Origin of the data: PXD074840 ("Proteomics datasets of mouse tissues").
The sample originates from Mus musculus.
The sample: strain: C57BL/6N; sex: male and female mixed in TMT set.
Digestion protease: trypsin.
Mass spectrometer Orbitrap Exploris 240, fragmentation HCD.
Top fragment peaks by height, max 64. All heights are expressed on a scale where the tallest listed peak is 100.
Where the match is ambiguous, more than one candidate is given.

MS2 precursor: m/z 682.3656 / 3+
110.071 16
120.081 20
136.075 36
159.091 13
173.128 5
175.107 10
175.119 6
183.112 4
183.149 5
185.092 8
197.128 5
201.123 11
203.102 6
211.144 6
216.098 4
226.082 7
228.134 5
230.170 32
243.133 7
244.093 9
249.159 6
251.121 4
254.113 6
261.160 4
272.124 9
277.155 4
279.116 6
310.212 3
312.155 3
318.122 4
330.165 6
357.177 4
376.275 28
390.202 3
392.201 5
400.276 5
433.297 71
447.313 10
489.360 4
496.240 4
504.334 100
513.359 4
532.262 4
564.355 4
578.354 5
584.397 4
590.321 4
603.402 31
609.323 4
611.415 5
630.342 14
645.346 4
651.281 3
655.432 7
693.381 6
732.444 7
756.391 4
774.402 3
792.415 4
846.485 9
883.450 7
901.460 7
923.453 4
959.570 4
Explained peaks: 120.081 [F immonium] | 136.075 [Y immonium] | 173.128 [SL-CO internal] | 175.107 [a(2)] | 183.112 [SL-H2O internal] | 185.092 [b(2)-H2O] | 201.123 [SL internal] | 203.102 [b(2)] | 216.098 [NE-CO internal] | 226.082 [NE-H2O internal] | 228.134 [LN internal] | 230.170 [tag ion] | 243.133 [LE internal] | 244.093 [NE internal] | 249.159 [YL-CO internal] | 251.121 [FM-CO internal] | 261.160 [LF internal] | 272.124 [b(3)-H2O] | 277.155 [YL internal] | 279.116 [FM internal] | 312.155 [SLE-H2O internal] | 330.165 [SLE internal] | 357.177 [LNE internal] | 376.275 [y(1)] | 390.202 [ELF internal] | 392.201 [LFM internal] | 433.297 [y(2)] | 504.334 [y(3)] | 532.262 [b(5)] | 603.402 [y(4)] | 645.346 [b(6)] | 732.444 [y(5)] | 774.402 [b(7)-H2O] | 792.415 [b(7)] | 846.485 [y(6)] | 923.453 [b(8)] | 959.570 [y(7)]
Best hit: TTSLELFMYLNEVAGK(tmt) (prob. 99%)
Modifications: a TMT 6/10/11-plex tag on K16 | Precursor mass error: -0.2 ppm | Bond coverage: 12 of 15 | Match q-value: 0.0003 | Source protein: Argininosuccinate synthase (Ass1, P16460) | Observed mass: 2044.075 Da